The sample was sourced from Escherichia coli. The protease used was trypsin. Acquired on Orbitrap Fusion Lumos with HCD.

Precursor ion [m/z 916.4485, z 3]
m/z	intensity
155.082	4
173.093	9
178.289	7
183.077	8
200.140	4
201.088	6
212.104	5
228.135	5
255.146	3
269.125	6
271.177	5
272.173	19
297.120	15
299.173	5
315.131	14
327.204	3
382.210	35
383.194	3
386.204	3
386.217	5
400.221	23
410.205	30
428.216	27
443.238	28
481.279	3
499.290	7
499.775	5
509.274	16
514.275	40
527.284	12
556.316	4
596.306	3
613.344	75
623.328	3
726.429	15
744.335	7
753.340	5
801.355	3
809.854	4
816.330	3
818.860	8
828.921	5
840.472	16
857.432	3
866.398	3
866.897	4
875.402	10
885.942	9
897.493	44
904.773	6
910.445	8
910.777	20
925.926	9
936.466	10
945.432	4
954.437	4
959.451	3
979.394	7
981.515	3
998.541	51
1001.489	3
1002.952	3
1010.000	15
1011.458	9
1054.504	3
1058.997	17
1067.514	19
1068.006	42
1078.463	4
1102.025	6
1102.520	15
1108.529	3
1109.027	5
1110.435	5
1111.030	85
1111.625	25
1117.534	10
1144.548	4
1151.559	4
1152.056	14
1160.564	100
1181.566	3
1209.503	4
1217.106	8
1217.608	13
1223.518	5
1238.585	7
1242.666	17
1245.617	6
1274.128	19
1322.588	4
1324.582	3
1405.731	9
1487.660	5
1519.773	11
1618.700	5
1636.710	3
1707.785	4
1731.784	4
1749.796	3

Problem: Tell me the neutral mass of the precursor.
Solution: 2746.324 Da, calculated as (m/z − 1.00728) × 3.

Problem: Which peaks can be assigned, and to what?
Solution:
* 1160.56 = y22++
* 1111.03 = y21++
* 613.34 = y6
* 998.54 = y10
* 897.49 = y9
* 1068.01 = b21++
* 514.28 = y5
* 410.21 = b5-H2O
* 443.24 = y4
* 428.22 = b5
* 1111.63 = y11
* 400.22 = a5
* 910.78 = p-NH3+++
* 272.17 = y2
* 1274.13 = y25++
* 1067.51 = y20++
* 1242.67 = y12
* 1059.00 = b21-H2O++
* 840.47 = y8
* 509.27 = b6-H2O
* 1010.00 = y19++
* 1102.52 = y21-NH3++
* 297.12 = b4-H2O
* 726.43 = y7
* 315.13 = b4
* 1152.06 = y22-NH3++
* 1217.61 = y23++ iso1
* 527.28 = b6
* 1519.77 = y14
* 875.40 = b17++
* 936.47 = y18++
* 1117.53 = b22++
* 1011.46 = b20++
* 885.94 = y17++
* 173.09 = a2
* 925.93 = b18++
* 1405.73 = y13
* 183.08 = b2-H2O
* 818.86 = b16++
* 910.45 = p-H2O+++
* 1217.11 = y23++
* 744.34 = b15-H2O++
* 499.29 = a6
* 1238.59 = b25++
* 269.13 = int GNP
* 201.09 = b2
* 1245.62 = y24++
* 1102.03 = y21-H2O++
* 212.10 = int NP
* 753.34 = b15++
* 386.22 = y3
* 1487.66 = b15-H2O
* 1109.03 = b22-NH3++
* 299.17 = int AGGI
* 499.78 = y10++
* 1618.70 = b16-H2O
* 228.14 = int NI
* 828.92 = y15++
* 1151.56 = y22-H2O++
* 809.85 = b16-H2O++
* 556.32 = y11++
* 1144.55 = b23-NH3++
* 1731.78 = b17-H2O
* 945.43 = b19-H2O++
* 954.44 = b19++
* 866.90 = b17-H2O++ iso1
* 200.14 = int NI-CO
* 1749.80 = b17
* 386.20 = int LTGN
* 981.52 = y10-NH3
* 1636.71 = b16
* 596.31 = b7-H2O
* 866.40 = b17-H2O++
* 1002.95 = b20-NH3++
* 1001.49 = y19-NH3++
* 1108.53 = b22-H2O++
* 255.15 = y2-NH3
* 1181.57 = b24++
* 327.20 = int NIV
* 959.45 = b10-H2O
* 857.43 = y16++

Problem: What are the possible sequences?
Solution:
1. EAGGIVSDFTGGHNYMLTGNIVAGNPR (firm)

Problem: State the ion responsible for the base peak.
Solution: The peak at m/z 1160.564 comes from y22++, that is, the last 22 residues (VSDFTGGHNYMLTGNIVAGNPR), charge 2+.